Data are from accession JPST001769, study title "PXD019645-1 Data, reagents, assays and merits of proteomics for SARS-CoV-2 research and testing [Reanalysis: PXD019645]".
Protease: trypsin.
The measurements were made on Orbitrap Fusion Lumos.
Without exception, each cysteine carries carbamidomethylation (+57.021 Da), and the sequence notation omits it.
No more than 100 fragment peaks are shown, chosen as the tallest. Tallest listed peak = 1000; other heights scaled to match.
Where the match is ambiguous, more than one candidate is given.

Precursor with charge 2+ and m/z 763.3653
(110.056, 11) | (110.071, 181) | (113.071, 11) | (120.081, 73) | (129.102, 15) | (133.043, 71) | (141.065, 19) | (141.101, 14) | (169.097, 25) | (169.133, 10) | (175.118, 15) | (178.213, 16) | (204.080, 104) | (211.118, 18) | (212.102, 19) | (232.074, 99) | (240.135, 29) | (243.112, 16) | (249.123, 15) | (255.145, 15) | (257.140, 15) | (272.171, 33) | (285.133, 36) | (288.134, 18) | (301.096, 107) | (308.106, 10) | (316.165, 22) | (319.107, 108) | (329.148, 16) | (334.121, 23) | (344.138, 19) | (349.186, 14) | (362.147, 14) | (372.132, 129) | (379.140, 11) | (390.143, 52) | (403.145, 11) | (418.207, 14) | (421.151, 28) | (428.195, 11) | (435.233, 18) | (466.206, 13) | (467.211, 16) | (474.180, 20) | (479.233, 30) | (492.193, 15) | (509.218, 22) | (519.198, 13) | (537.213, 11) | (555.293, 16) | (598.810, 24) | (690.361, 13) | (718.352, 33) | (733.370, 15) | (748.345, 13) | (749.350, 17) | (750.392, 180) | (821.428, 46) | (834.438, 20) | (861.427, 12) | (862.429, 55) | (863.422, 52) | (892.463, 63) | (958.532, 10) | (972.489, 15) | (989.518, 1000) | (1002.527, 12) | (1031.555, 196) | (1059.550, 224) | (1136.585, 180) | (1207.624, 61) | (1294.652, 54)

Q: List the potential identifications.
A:
  CASAFPAAPAFYPR	99%

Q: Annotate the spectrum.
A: 120.081 (Imm-F); 133.043 (a1+); 141.101 (PA-CO internal); 169.097 (PA internal); 175.118 (y1+); 204.080 (a2+); 232.074 (b2+); 240.135 (PAA internal); 255.145 (y2-NH3+); 272.171 (y2+); 301.096 (b3-H2O+); 316.165 (AFP internal); 319.107 (b3+); 362.147 (a4+); 372.132 (b4-H2O+); 390.143 (b4+); 418.207 (y3-NH3+); 435.233 (y3+); 509.218 (a5+); 519.198 (b5-H2O+); 537.213 (b5+); 555.293 (PAAPAF internal); 733.370 (y6-NH3+); 750.392 (y6+); 821.428 (y7+); 892.463 (y8+); 972.489 (y9-NH3+); 989.518 (y9+); 1136.585 (y10+); 1207.624 (y11+); 1294.652 (y12+)

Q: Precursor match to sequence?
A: m/z (calc) = 763.3665; error = -1.5 ppm.

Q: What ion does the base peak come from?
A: m/z 989.518 is labelled y9+, which refers to the last 9 residues (PAAPAFYPR), charge 1+.

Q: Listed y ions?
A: y1, y2, y3, y6, y7, y8, y9, y10, y11 and y12.